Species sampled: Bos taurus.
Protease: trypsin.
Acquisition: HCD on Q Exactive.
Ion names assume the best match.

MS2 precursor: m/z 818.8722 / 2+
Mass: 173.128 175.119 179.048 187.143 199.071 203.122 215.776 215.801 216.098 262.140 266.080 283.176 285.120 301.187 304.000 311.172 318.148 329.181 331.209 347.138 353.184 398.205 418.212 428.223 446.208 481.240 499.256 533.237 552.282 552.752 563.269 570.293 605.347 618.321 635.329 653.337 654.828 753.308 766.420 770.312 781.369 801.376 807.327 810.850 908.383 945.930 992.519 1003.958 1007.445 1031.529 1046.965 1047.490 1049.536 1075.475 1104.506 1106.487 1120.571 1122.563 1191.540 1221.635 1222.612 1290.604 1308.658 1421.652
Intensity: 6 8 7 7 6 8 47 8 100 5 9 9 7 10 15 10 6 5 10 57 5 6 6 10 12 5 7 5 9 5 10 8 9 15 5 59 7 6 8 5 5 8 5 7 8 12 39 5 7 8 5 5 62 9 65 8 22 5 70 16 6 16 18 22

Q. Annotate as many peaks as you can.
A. {"262.140": "y2 +DK", "563.269": "y5 +ATE", "807.327": "y7 +ED", "908.383": "y8 +T", "1007.445": "y9 +V", "1104.506": "y10 +P", "552.752": "y10^2", "1191.540": "y11 +S", "1290.604": "y12 +V", "1421.652": "y13 +M", "216.098": "b2 +SQ", "347.138": "b3 +M", "446.208": "b4 +V", "533.237": "b5 +S", "199.071": "b2-NH3", "418.212": "a4", "318.148": "int(MVS)"}

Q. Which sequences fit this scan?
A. {"SQMVSPVTEDATEDK": "secure"}
Likely interfering peptide: AGSISTAGPELPGAGHSK/2 at m/z 818.92, with b4 329.181, y4 428.223, y7 653.337, y8 766.420, y10 992.519, y11 1049.536, y12 1120.571, y14 1308.658